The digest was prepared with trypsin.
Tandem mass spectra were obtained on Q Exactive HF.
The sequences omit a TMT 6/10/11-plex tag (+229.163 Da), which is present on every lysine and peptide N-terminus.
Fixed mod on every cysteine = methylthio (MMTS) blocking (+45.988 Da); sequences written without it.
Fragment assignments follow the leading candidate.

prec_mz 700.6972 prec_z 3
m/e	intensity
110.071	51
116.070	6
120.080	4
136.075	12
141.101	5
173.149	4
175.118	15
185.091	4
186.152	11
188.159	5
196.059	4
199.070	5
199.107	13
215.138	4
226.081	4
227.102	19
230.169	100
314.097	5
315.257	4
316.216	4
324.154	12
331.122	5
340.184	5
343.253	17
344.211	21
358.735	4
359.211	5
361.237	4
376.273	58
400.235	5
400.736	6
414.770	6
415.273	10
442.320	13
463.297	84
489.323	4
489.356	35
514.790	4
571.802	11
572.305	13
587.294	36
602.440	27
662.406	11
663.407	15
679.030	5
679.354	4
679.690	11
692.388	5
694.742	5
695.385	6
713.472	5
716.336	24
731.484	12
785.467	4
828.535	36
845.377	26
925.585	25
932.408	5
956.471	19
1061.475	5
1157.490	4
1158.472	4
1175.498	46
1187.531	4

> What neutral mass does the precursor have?
2099.070 Da, obtained as 3 × (m/z − 1.00728).

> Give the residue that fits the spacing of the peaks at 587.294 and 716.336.
They sit 129.042 apart, and that matches glutamate (E) (residue mass 129.043).

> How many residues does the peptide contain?
Its length is 14 residues.

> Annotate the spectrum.
376.273 y1+, 489.356 y2+, 602.440 y3+, 731.484 y4+, 828.535 y5+, 414.770 y5++, 925.585 y6+, 463.297 y6++, 344.211 b1+, 587.294 b3+, 716.336 b4+, 845.377 b5+, 932.408 b6+, 1175.498 b8+, 713.472 y4-H2O+, 1157.490 b8-H2O+, 1158.472 b8-NH3+, 316.216 a1+, 199.107 PE-CO internal, 227.102 PE internal, 324.154 PPE internal, 331.122 SQD internal, 340.184 PEL internal, 230.169 cleaved tag

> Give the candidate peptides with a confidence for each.
1) NQDEESQDPPELLK	0.99

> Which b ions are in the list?
b1, b3, b4, b5, b6 and b8.